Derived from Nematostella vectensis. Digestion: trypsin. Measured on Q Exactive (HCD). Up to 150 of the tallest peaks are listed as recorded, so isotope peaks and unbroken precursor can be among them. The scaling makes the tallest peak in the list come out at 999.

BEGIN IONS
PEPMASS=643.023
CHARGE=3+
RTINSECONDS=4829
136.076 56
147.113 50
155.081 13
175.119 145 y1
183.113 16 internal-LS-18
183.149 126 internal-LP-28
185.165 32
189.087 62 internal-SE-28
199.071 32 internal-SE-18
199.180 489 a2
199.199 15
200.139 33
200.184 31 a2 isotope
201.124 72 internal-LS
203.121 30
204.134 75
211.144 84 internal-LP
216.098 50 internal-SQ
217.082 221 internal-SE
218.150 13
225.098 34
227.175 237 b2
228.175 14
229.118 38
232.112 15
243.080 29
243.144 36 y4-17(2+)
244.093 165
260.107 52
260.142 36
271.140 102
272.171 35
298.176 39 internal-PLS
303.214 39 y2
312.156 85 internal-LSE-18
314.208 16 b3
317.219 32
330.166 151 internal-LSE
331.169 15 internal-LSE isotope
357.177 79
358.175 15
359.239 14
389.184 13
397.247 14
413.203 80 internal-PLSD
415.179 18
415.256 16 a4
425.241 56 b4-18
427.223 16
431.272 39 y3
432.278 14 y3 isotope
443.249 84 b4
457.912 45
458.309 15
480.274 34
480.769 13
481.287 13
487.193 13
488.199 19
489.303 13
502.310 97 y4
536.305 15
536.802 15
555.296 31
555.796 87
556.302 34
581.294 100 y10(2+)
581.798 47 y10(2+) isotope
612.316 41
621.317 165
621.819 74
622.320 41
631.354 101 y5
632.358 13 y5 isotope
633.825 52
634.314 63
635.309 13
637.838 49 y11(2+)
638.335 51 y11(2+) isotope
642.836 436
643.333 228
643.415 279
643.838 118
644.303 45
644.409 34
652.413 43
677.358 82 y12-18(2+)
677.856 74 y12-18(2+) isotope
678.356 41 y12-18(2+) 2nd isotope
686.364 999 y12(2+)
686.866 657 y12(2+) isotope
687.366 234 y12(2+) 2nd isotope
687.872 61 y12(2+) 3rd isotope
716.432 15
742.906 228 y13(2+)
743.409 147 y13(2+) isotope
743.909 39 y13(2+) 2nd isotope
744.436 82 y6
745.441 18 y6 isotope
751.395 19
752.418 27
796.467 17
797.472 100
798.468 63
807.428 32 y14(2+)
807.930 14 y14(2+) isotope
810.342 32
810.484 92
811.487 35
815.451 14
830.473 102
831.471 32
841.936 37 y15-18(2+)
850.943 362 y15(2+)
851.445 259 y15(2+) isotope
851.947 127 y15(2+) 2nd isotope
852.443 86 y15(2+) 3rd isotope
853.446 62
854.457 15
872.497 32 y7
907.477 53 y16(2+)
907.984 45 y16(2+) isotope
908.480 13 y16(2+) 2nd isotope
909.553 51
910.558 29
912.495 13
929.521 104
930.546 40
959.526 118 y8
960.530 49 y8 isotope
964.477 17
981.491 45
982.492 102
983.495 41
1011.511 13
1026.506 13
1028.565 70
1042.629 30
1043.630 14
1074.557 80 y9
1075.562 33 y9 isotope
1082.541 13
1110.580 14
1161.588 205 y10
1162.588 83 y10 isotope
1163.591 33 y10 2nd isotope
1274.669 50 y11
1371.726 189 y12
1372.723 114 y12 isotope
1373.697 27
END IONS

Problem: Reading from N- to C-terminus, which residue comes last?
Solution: Arginine, symbol R.

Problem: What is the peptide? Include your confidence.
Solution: ILSELPLSDSQLEAQKR [0.99]

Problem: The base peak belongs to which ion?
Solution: The peak at m/z 686.364 belongs to y12(2+), i.e. the last 12 residues (PLSDSQLEAQKR), charge 2+.

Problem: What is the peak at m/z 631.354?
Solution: The peak at m/z 631.354 belongs to y5, i.e. the last 5 residues (EAQKR), charge 1+.

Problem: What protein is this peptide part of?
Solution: Pleiotropic regulator 1 (NEMVEDRAFT_v1g247133, A7SSI1), residues 124 to 140.